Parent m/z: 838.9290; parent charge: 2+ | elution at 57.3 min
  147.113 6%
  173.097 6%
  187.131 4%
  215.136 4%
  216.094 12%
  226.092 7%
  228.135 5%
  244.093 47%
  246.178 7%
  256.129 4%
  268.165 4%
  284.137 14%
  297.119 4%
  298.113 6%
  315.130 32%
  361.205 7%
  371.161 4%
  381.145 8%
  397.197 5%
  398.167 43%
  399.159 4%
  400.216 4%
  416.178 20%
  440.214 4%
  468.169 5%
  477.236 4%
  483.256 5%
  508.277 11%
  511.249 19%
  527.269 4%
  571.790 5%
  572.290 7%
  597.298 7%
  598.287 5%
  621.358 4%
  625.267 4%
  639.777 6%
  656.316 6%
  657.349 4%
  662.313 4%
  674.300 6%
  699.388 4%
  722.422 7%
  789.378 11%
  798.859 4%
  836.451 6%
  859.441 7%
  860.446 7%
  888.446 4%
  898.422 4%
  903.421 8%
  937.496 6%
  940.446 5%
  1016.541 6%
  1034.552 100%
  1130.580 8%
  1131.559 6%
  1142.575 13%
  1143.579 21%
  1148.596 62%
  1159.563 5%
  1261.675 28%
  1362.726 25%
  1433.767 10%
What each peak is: 147.11 (y1), 246.18 (y2), 361.21 (y3), 508.28 (y4), 621.36 (y5), 836.45 (y7), 937.50 (y8), 1034.55 (y9), 1148.60 (y10), 1261.68 (y11), 1362.73 (y12), 1433.77 (y13), 244.09 (b2), 315.13 (b3), 416.18 (b4), 1016.54 (y9-H2O), 1130.58 (y10-H2O), 1131.56 (y10-NH3), 297.12 (b3-H2O), 398.17 (b4-H2O), 511.25 (b5-H2O), 228.14 (int IN), 400.22 (int ATIN), 477.24 (int TLFD)
Peptide call: NEATINPTNTLFDVK (confidence 99%)
Mods: none
Elemental formula: C73H117N19O26
Calculated mass: 1675.8417 Da
Precursor mass error: +1.0 ppm
Share of listed intensity explained: 65%
Bond coverage: 12 of 14
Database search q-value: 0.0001
From protein: Chaperonin protein BiP (TGME49_311720, A0A125YJG5)
Taxon: Toxoplasma gondii
Neutral mass: 1675.843 Da
Residues whose order the peaks leave open: N1-E2, N9-T10

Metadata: Sample source (organism): Toxoplasma gondii ME49. Recorded for this sample: extract: streptavidin enrichment of biotinylated proteins, in-gel tryptic digest. The proteins underwent trypsin digestion.